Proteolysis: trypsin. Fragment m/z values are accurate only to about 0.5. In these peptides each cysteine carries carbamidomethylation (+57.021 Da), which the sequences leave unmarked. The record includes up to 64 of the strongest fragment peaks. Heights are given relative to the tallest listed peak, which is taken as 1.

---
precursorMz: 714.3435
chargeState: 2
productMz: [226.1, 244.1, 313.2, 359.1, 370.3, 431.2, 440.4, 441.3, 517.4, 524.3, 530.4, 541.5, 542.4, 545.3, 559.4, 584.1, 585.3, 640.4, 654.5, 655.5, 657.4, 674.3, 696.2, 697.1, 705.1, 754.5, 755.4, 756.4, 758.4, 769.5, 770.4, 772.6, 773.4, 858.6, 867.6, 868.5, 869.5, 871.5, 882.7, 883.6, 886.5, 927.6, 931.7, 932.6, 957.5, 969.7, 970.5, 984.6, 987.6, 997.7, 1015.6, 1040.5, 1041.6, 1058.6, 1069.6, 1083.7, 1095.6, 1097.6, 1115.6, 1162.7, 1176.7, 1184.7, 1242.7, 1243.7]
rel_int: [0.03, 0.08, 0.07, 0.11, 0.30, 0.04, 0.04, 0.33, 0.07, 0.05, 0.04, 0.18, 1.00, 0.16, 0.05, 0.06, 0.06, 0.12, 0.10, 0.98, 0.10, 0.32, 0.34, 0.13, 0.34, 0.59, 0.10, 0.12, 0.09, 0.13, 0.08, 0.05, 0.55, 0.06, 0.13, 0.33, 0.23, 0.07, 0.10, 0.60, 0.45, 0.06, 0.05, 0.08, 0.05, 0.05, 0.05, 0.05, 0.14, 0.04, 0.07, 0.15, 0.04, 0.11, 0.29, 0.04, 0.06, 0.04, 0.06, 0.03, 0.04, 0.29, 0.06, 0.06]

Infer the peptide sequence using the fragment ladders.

A neutral mass of 1426.672 Da follows from the precursor at m/z 714.3435 with charge 2+.

The y ladder begins at 19.018 (water plus a proton) and is read from the C-terminus:
y2 313.2: +294.2 = a gap that could be F + F, or F + M(+15.99), or M + Y, or M(+15.99) + M(+15.99)
y3 370.3: +57.1 = G
y4 441.3: +71.0 = A
y5 542.4: +101.1 = T
y6 655.5: +113.1 = L/I
y7 754.5: +99.0 = V
y8 883.6: +129.1 = E
y9 1069.6: +186.0 = W
y10 1184.7: +115.1 = D
From the last y ion to the intact peptide (MH+): 243.0 = a gap that could be D + K/Q, or E + N, or G + W, or R + S

b-ion series, N-terminus onward, starting at 1.007 (a proton):
b2 244.1: +243.1 = a gap that could be D + K/Q, or E + N, or G + W, or R + S
b3 359.1: +115.0 = D
b4 545.3: +186.2 = W
b5 674.3: +129.0 = E
b6 773.4: +99.1 = V
b7 886.5: +113.1 = L/I
b8 987.6: +101.1 = T
b9 1058.6: +71.0 = A
b10 1115.6: +57.0 = G
What remains between the final b ion and the whole peptide (MH+, less water)? 294.1 = a gap that could be F + F, or F + M(+15.99), or M + Y, or M(+15.99) + M(+15.99)

Putting the steps together: [243.1]DWEVLTAG[294.2]. This is not a full sequence. Read L as L or I.

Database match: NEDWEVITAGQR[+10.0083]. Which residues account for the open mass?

243.1 Da is NE, whose residues add up to 243.086.
294.2 Da is QR[+10.0083], whose residues add up to 294.168.
The peptide's calculated mass is 1426.672 Da.

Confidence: 99%
Peak assignments:
313.2 → y2
370.3 → y3
441.3 → y4
542.4 → y5
655.5 → y6
754.5 → y7
883.6 → y8
1069.6 → y9
1184.7 → y10
244.1 → b2
359.1 → b3
545.3 → b4
674.3 → b5
773.4 → b6
886.5 → b7
987.6 → b8
1058.6 → b9
1115.6 → b10
524.3 → y5-H2O
226.1 → b2-H2O
756.4 → b6-NH3
868.5 → b7-H2O
970.5 → b8-NH3
1040.5 → b9-H2O
1097.6 → b10-H2O
517.4 → a4
657.4 → y11++ or b5-NH3
705.1 → p-H2O++